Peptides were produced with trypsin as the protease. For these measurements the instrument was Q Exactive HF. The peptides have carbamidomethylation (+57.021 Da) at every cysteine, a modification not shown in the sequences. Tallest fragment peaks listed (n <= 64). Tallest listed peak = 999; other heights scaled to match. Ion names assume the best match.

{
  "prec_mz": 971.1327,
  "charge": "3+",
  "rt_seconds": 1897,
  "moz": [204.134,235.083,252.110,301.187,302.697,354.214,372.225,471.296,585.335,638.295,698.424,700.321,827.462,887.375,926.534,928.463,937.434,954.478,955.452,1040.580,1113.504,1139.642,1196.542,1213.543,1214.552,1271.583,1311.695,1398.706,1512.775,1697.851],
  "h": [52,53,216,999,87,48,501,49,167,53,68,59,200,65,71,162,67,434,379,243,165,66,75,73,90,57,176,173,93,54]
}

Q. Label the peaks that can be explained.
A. 204.134 (y2), 301.187 (y3), 372.225 (y4), 471.296 (y5), 585.335 (y6), 698.424 (y7), 827.462 (y8), 926.534 (y9), 1040.580 (y10), 1139.642 (y11), 1311.695 (y13), 1398.706 (y14), 1512.775 (y15), 1697.851 (y17), 252.110 (b2), 638.295 (b5), 1113.504 (b9), 1214.552 (b10), 1271.583 (b11), 700.321 (b12++), 354.214 (y4-H2O), 235.083 (b2-NH3), 1196.542 (b10-H2O)

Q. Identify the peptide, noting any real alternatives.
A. NHKEEM[+15.9949]SQLTGQNSGDVNVEINVAPGK [99%]

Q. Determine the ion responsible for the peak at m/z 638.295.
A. Assignment for m/z 638.295: b5, i.e. the first 5 residues (NHKEE), charge 1+.

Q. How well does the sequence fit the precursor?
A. Referenced to the computed m/z of 971.1332, the error is -0.5 ppm.

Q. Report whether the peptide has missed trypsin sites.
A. Missed cleavage count: 1; located after K3.